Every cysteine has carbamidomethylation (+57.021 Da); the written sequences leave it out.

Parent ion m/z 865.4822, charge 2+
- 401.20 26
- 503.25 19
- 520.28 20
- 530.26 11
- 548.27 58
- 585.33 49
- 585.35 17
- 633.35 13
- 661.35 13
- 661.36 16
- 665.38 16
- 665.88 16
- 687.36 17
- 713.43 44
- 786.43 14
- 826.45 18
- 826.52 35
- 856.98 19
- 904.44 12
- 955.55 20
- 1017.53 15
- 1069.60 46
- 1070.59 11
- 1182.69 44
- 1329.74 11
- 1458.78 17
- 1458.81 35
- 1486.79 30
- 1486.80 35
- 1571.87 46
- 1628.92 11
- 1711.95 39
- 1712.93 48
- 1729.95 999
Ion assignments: y6 = 585.33, y7 = 713.43, y8 = 826.52, y9 = 955.55, y10 = 1069.60, y11 = 1182.69, y12 = 1329.74, y12^2 = 665.38, y13 = 1458.81, y14 = 1571.87, y14^2 = 786.43, y15 = 1628.92, b4 = 401.20, b5 = 548.27, b6 = 661.36, b8 = 904.44, b9 = 1017.53, b13^2 = 687.36, b14 = 1486.79, b5-18 = 530.26, a5 = 520.28, precursor = 1729.95
Match: TGLEFINEIKGGNIPK (high, 99%)
Mods: none; Molecular formula: C78H128N20O24; Calculated monoisotopic mass: 1728.9410 Da; Precursor mass error: +5.1 ppm; Explained intensity: 86%; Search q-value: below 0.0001; Organism: Chryseobacterium nematophagum; Stretches of unproven order: G11-N13, P15-K16

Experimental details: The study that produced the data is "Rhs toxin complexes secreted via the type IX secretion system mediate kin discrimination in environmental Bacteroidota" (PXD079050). The sample derives from Chryseobacterium nematophagum. The sample: material: culture supernatant (secreted proteins); time: overnight culture; extract: TCA precipitation. Protease used: trypsin. Analysis was carried out on timsTOF HT.